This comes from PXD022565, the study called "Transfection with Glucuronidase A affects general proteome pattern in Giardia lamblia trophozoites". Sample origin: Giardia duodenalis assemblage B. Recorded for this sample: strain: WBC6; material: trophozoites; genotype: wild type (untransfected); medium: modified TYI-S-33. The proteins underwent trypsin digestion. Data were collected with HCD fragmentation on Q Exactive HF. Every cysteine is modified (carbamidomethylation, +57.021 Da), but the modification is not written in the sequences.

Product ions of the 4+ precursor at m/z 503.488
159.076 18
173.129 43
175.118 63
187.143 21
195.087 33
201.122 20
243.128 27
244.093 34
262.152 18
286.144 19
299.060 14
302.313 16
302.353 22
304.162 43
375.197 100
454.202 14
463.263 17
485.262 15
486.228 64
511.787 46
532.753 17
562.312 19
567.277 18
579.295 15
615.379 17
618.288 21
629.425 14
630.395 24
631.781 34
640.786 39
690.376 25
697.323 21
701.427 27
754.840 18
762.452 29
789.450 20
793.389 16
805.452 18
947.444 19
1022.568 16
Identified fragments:
b2 159.076
IS-CO internal 173.129
y1 175.118
GH internal 195.087
IS internal 201.122
y4-H2O^2+ 243.128
DQ internal 244.093
y2 304.162
y3 375.197
b5 454.202
y4-NH3 486.228
b10^2+ 532.753
y5 618.288
b12-H2O^2+ 631.781
b12^2+ 640.786
b13^2+ 697.323
b14^2+ 754.840
y8 947.444
Match: SAGHTISCIHSELDQAER
ID confidence: 0.50
Close rivals: SAGHTLSCIHSELDQAER (prob. 0.50)
Leucine and isoleucine cannot be told apart here.
Measured neutral mass: 2009.923 Da